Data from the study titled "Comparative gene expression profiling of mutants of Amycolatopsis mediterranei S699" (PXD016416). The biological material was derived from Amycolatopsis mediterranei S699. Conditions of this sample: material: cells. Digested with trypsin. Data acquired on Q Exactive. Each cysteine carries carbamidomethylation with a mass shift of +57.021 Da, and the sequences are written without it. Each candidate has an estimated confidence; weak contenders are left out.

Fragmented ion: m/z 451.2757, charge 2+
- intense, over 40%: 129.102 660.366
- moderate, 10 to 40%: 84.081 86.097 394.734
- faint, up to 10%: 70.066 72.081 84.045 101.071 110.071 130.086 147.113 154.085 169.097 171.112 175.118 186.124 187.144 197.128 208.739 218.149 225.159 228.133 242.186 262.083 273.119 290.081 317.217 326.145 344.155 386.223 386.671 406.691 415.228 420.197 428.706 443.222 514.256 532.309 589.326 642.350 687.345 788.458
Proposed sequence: LKAGSQVAK - firm
PTMs: none
Error: -2.7 ppm
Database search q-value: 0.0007
Source protein: CTP synthase (pyrG, A0A9R0P1N3)
Taxon: Amycolatopsis mediterranei
Precursor neutral mass: 900.537 Da
Stretches of unproven order: S5-Q6
Fragment assignments: y1+ 147.113 | y2+ 218.149 | y3+ 317.217 | y5+ 532.309 | y6+ 589.326 | y7+ 660.366 | y8+ 788.458 | y8++ 394.734 | b2+ 242.186 | y1-H2O+ 129.102 | y1-NH3+ 130.086 | y7-H2O+ 642.350 | y8-NH3++ 386.223 | b2-NH3+ 225.159 | VA internal 171.112 | QV internal 228.133 | GSQ internal 273.119 | AGSQ internal 344.155 | V immonium 72.081 | Q-NH3 immonium 84.045 | K-NH3 immonium 84.081 | L/I immonium 86.097 | Q immonium 101.071